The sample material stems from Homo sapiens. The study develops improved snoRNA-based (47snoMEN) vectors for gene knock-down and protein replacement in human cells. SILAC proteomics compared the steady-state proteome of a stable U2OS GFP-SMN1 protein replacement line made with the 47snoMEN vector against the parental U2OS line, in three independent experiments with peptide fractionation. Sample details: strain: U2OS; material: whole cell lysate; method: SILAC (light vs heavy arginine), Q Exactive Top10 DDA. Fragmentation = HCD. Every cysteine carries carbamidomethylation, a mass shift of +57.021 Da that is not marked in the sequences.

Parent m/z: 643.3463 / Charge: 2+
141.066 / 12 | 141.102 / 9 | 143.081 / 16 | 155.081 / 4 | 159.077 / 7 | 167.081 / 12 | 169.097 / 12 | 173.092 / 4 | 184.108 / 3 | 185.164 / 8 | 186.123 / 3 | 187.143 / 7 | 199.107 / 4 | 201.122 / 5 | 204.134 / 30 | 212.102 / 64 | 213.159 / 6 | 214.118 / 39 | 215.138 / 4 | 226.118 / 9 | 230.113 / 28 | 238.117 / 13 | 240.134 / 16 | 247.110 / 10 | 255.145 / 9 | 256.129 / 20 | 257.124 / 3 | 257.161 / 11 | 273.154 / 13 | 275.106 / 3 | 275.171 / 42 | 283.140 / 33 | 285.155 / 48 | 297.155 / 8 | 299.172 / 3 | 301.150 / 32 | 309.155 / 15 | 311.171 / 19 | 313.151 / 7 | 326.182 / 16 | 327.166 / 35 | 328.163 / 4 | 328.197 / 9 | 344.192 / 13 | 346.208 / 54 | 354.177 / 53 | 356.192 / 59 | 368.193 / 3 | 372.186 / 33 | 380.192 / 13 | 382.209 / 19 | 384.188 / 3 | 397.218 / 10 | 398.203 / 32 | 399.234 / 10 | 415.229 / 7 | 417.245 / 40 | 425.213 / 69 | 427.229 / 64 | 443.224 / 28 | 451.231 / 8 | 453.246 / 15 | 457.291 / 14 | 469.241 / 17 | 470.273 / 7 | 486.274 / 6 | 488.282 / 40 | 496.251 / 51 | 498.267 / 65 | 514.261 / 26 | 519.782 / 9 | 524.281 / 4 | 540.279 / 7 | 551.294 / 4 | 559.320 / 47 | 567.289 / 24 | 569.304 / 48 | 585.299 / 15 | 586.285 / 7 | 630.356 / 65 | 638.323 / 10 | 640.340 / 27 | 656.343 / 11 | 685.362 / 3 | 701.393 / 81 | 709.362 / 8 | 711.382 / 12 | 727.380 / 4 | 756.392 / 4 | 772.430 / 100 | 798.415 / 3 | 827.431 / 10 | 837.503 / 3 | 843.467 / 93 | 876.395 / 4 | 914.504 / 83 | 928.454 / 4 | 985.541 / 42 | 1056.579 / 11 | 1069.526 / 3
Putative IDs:
#1 ASAAAAAAAAAALQ[Deamidated]R [99%]
Calculated mass: 1284.6786 Da | Precursor mass error: -0.4 ppm | Intensity explained: 58% | Bond coverage: 11 of 14 | Observed mass: 1284.678 Da | Stretches of unproven order: A1-S2, L13-R15
Interpreted peaks:
417.25  y3
488.28  y4
559.32  y5
630.36  y6
701.39  y7
772.43  y8
843.47  y9
914.50  y10
985.54  y11
1056.58  y12
159.08  b2
230.11  b3
301.15  b4
372.19  b5
443.22  b6
514.26  b7
585.30  b8
727.38  b10
798.42  b11
399.23  y3-H2O
470.27  y4-H2O
141.07  b2-H2O
212.10  b3-H2O
283.14  b4-H2O
354.18  b5-H2O
425.21  b6-H2O
496.25  b7-H2O
567.29  b8-H2O
638.32  b9-H2O
709.36  b10-H2O
273.15  a4
344.19  a5
415.23  a6
143.08  int. AA
214.12  int. AAA
285.16  int. AAAA